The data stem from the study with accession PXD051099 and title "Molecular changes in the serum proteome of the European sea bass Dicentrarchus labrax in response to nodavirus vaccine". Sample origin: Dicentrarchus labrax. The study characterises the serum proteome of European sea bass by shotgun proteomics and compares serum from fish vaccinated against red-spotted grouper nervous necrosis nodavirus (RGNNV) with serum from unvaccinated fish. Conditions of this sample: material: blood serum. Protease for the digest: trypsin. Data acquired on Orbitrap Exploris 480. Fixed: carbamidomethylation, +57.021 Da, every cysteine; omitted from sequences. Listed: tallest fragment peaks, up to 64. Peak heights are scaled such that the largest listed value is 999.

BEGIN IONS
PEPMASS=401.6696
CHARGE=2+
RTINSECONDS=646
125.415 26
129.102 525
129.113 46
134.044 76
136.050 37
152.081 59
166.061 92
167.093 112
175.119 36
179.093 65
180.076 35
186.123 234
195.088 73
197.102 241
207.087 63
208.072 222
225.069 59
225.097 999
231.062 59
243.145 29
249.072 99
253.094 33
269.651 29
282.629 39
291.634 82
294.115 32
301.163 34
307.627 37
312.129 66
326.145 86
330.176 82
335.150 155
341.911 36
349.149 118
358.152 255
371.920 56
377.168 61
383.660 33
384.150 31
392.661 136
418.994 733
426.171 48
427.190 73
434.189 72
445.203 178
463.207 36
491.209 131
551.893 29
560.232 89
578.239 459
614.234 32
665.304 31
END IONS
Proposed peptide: SHSGGKDD
Match probability: 99%
Elemental formula: C30H47N11O15
Precursor error: -0.8 ppm
Bond coverage: 7 of 7
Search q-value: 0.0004
Precursor neutral mass: 801.325 Da
Cleavage: one end was not made by the enzyme
Stretches of unproven order: none
Peak identities: 134.044: y1+, 186.123: internal-GK, 197.102: a2+, 207.087: b2-H2O+, 225.097: b2+, 231.062: y2-H2O+, 243.145: internal-GGK, 249.072: y2+, 294.115: b3-H2O+, 312.129: b3+, 326.145: b7-H2O++, 330.176: internal-SGGK, 335.150: b7++, 349.149: y7-H2O++, 358.152: y7++, 377.168: y3+, 392.661: p-H2O++, 426.171: b5+, 434.189: y4+, 491.209: y5+, 560.232: y6-H2O+, 578.239: y6+